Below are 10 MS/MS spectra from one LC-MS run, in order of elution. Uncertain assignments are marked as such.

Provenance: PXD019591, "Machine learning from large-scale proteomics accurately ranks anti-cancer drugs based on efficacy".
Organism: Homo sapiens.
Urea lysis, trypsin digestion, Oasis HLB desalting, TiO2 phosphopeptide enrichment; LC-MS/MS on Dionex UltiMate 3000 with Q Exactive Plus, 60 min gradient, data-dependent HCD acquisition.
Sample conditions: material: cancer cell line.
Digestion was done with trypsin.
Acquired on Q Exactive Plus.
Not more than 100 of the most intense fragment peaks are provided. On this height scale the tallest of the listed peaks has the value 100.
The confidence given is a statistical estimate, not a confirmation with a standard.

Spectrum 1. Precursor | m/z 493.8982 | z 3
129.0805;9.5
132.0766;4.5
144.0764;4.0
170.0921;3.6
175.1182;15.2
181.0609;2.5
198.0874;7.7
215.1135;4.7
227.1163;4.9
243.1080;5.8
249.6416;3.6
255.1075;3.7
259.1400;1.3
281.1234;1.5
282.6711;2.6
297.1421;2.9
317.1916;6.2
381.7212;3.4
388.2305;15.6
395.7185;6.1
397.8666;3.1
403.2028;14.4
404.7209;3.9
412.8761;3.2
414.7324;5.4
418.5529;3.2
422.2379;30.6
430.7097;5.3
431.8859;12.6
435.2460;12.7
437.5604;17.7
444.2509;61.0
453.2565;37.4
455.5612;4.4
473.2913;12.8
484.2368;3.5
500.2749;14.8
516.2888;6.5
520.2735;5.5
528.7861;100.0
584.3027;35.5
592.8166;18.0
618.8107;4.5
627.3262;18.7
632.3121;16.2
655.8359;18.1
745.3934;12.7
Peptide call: unknown
Observed mass: 1478.673 Da

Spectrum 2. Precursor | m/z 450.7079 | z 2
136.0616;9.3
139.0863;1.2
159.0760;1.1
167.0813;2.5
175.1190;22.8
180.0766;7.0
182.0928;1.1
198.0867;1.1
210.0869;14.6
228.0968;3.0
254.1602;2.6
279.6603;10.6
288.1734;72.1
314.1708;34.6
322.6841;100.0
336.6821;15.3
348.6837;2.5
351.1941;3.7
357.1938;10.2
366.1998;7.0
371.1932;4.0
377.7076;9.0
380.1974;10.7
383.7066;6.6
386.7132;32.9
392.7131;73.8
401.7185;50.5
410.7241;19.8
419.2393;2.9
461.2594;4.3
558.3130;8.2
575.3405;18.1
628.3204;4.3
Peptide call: ASS[Phospho]RPFR
Confidence: 0.85
Modified residues: phosphorylation on S3
Matched intensity: 53%
Bond coverage: 4 of 6
Observed mass: 899.401 Da
Ion assignments: 322.6841 = y5-98^2, 288.1734 = y4^2, 401.7185 = p-98^2, 175.1190 = y1, 575.3405 = y4, 279.6603 = y4-17^2, 558.3130 = y4-17, 366.1998 = y6-98^2, 628.3204 = b6-98, 228.0968 = b3-98, 419.2393 = y3, 254.1602 = int(RP), 159.0760 = b2

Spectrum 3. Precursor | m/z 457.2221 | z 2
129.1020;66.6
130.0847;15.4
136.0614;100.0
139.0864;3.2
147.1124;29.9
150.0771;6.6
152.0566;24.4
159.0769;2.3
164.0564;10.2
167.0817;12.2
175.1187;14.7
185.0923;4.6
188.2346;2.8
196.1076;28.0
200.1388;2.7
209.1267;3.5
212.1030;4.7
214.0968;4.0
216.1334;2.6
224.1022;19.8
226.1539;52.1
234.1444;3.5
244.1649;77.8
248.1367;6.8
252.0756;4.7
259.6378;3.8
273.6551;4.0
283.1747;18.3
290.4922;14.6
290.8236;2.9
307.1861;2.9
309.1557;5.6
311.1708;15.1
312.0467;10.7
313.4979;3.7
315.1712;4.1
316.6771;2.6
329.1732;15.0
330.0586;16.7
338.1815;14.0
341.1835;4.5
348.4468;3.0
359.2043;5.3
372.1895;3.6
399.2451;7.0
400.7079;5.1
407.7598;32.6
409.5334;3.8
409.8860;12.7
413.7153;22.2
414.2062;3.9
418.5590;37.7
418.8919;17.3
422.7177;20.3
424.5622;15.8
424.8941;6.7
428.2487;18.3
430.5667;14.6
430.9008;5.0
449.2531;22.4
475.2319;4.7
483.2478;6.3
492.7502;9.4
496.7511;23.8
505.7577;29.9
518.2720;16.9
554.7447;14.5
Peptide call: KADIAT[Phospho]SK
Confidence: 0.40
Not ruled out: KADIATS[Phospho]K, probability 0.15
The site of the modification is ambiguous.
Observed mass: 912.430 Da
Ion assignments (first sequence): 129.1020 = y1-18, 147.1124 = y1, 428.2487 = b4, 130.0847 = y1-17, 234.1444 = y2, 200.1388 = b2, 216.1334 = y2-18

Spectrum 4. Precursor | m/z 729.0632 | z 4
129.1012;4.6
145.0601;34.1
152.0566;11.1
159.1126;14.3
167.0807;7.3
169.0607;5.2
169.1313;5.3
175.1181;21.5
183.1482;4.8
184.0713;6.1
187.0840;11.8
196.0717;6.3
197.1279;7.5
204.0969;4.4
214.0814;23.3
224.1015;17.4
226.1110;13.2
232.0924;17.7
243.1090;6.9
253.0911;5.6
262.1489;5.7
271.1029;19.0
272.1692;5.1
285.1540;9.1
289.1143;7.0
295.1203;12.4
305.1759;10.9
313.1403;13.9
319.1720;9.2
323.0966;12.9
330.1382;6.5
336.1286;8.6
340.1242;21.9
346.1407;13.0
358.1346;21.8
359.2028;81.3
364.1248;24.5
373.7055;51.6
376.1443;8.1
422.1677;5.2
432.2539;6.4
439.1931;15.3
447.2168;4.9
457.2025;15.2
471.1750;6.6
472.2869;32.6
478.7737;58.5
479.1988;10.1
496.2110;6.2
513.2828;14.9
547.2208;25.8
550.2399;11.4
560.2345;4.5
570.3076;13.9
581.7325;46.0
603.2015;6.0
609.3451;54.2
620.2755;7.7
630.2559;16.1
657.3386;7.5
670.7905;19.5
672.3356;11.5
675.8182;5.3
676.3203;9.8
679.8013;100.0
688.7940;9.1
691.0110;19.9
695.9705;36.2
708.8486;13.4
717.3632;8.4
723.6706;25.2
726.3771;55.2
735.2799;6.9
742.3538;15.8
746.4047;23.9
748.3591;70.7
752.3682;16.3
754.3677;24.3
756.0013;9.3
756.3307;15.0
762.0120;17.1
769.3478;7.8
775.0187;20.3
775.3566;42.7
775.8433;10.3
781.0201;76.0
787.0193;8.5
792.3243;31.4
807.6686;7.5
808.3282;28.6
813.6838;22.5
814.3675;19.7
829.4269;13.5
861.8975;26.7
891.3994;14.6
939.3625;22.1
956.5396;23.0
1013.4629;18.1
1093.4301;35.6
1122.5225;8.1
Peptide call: unassigned
Observed mass: 2912.224 Da

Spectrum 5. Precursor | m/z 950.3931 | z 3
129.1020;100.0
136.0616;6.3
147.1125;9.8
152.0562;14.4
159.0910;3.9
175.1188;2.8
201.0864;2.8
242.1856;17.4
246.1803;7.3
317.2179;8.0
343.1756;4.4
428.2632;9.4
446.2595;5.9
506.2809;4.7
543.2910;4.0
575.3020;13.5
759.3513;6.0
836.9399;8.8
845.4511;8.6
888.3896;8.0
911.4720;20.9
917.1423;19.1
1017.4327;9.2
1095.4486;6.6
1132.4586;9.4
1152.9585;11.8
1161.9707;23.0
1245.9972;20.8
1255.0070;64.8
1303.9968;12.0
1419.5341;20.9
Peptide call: no peptide assigned
Observed mass: 2848.157 Da

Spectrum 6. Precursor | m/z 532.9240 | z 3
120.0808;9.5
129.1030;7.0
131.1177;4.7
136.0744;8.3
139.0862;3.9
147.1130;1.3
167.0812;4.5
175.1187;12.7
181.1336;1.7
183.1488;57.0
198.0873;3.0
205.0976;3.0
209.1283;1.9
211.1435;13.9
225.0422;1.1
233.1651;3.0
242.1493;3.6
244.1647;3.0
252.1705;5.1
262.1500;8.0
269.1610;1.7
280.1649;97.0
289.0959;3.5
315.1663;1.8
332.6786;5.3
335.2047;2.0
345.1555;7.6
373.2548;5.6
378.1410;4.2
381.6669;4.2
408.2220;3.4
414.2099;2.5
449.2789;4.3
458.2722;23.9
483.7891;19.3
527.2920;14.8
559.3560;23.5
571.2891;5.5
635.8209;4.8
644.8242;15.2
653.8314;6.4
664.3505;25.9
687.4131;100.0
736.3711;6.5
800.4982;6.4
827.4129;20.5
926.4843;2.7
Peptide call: no reliable match
Observed mass: 1595.750 Da

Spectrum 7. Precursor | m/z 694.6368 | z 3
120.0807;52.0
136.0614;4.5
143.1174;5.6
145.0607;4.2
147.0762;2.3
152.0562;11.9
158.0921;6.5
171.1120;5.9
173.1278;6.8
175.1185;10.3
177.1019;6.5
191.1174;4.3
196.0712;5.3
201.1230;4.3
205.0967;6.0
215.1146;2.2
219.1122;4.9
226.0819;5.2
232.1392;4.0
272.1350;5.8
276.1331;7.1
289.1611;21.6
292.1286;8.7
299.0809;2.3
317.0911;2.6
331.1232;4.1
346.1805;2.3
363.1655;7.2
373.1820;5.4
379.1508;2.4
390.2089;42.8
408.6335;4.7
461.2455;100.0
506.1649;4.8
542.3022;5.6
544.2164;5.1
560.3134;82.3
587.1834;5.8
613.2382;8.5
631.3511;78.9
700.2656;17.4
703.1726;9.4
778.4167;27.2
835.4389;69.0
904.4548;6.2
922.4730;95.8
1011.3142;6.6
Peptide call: SS[Phospho]SSC[Carbamidomethyl]NLGSSLSGFAVATGGR
Confidence: 0.30
Not ruled out: SSSS[Phospho]C[Carbamidomethyl]NLGSSLSGFAVATGGR, probability 0.25; SSS[Phospho]SC[Carbamidomethyl]NLGSSLSGFAVATGGR, probability 0.20; S[Phospho]SSSC[Carbamidomethyl]NLGSSLSGFAVATGGR, probability 0.15
The site of the modification is ambiguous.
Observed mass: 2080.889 Da
Ion assignments (first sequence): 461.2455 = y5, 922.4730 = y10, 560.3134 = y6, 631.3511 = y7, 835.4389 = y9, 120.0807 = imm. F, 390.2089 = y4, 778.4167 = y8, 289.1611 = y3, 175.1185 = y1, 703.1726 = b6, 292.1286 = int(SGF), 363.1655 = int(SGFA), 276.1331 = int(GFA), 173.1278 = int(SL-28), 177.1019 = int(GF-28), 158.0921 = y1-17, 904.4548 = y10-18, 205.0967 = int(GF), 171.1120 = int(LG), 272.1350 = y3-17, 143.1174 = int(LG-28), 542.3022 = y6-18, 373.1820 = y4-17, 219.1122 = int(FA), 191.1174 = int(FA-28), 201.1230 = int(SL), 145.0607 = int(GS), 331.1232 = b4-98, 232.1392 = y2, 215.1146 = y2-17

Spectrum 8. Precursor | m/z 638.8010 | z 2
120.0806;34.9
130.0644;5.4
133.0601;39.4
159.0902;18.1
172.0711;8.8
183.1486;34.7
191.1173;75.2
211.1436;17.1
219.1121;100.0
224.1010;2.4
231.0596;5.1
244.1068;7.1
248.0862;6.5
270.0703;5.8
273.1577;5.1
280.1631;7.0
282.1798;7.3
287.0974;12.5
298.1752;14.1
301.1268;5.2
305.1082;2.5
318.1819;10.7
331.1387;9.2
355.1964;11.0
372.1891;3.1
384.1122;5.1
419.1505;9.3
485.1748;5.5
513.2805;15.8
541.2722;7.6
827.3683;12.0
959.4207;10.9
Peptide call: unassigned
Observed mass: 1275.587 Da

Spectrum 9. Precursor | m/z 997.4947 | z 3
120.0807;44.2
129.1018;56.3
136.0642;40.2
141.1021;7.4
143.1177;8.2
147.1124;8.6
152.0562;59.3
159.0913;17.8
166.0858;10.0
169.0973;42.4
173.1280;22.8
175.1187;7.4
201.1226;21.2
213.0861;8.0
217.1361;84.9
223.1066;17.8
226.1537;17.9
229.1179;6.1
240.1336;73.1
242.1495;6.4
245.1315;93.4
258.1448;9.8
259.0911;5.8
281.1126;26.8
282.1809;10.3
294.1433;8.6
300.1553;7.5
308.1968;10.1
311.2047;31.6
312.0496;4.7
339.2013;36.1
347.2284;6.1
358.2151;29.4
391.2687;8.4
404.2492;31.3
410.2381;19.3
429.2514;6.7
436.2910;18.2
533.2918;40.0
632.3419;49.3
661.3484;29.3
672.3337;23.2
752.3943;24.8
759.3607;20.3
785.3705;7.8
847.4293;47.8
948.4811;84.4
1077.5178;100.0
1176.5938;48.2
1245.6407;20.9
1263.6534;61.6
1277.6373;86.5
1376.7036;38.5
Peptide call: unassigned
Observed mass: 2989.462 Da

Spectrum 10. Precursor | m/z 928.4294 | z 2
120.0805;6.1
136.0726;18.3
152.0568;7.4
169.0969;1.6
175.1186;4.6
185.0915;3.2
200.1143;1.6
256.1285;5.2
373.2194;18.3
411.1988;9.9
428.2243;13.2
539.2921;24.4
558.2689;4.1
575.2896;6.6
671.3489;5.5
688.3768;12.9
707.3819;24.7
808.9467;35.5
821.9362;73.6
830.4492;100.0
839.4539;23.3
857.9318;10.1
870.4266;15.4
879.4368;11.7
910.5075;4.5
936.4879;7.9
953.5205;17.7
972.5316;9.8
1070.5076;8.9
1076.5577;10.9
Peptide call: not identified
Observed mass: 1854.844 Da